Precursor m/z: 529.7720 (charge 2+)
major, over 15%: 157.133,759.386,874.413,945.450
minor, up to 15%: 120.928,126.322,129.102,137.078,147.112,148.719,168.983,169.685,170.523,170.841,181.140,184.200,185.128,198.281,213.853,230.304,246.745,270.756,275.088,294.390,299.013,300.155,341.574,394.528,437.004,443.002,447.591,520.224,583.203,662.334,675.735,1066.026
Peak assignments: 147.112 y1, 662.334 y6, 759.386 y7, 874.413 y8, 945.450 y9, 185.128 b2, 300.155 b3, 129.102 y1-H2O, 157.133 a2
Putative peptide: IADPTGEEVK 99%
Modifications: none
Elemental formula: C45H75N11O18
Calculated mass: 1057.5292 Da
Error: +0.3 ppm
Explained intensity: 69%
Bond coverage: 5 of 9
Observed mass: 1057.529 Da

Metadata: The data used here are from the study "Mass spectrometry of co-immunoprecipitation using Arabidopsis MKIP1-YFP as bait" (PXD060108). The sample originates from Arabidopsis thaliana. Sample conditions: strain: Col-0; extract: anti-YFP co-immunoprecipitate. Protein digestion was performed with trypsin. The instrument was Q Exactive. Charge deconvolution was applied to those fragments whose charge was readable.